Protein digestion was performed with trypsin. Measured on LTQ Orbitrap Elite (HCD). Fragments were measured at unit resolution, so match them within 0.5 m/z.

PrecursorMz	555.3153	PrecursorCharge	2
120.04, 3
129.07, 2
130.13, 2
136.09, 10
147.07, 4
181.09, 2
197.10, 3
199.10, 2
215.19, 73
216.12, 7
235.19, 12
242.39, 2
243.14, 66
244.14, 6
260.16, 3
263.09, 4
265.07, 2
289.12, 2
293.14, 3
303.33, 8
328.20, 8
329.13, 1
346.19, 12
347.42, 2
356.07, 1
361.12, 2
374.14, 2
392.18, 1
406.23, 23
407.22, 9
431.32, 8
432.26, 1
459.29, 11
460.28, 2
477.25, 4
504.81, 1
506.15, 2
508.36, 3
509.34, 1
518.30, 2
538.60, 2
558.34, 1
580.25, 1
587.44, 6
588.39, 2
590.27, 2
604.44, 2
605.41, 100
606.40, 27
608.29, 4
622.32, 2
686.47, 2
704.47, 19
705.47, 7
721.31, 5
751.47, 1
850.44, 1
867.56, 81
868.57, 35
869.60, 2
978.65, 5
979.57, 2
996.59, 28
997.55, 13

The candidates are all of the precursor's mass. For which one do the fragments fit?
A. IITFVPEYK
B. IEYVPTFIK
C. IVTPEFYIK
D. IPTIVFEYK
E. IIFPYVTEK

B, that is, IEYVPTFIK. Count the b and y ions that match: 4 for A, 13 for B, 4 for C, 2 for D and 3 for E.

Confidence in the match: 0.99
Ions assigned: y1 147.07, y2 260.16, y4 508.36, y5 605.41, y5 2+ 303.33, y6 704.47, y7 867.56, y8 996.59, b2 243.14, b3 406.23, y1-H2O 129.07, y5-H2O 587.44, y6-H2O 686.47, y8-H2O 978.65, a2 215.19, a4 477.25, immonium F 120.04, immonium Y 136.09, y4 13C 509.34, y5 13C 606.40, y6 13C 705.47, y7 13C 868.57, y8 13C 997.55